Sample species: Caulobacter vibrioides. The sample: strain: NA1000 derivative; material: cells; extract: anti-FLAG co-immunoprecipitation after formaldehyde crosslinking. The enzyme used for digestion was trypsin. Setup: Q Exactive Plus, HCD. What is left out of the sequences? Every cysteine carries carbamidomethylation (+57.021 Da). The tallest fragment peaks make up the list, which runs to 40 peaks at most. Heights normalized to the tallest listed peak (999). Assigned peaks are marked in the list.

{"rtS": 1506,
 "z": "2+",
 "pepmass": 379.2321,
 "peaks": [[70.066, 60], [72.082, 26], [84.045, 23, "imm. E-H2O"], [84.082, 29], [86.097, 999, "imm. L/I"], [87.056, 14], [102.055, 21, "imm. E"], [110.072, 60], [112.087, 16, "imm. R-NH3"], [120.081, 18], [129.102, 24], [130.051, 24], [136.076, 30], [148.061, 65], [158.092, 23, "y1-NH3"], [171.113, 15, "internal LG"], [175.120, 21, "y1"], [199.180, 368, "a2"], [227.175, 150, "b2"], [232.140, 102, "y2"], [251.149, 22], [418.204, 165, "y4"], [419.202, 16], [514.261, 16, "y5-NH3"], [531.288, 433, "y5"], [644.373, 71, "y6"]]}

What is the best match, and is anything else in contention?
* LLLGEGR	secure

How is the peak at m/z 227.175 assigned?
Ion: b2. m/z: 227.175. Corresponds to the first 2 residues (LL), charge 1+.

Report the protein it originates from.
Histidine--tRNA ligase (hisS, Q9A2P3), residues 217 to 223.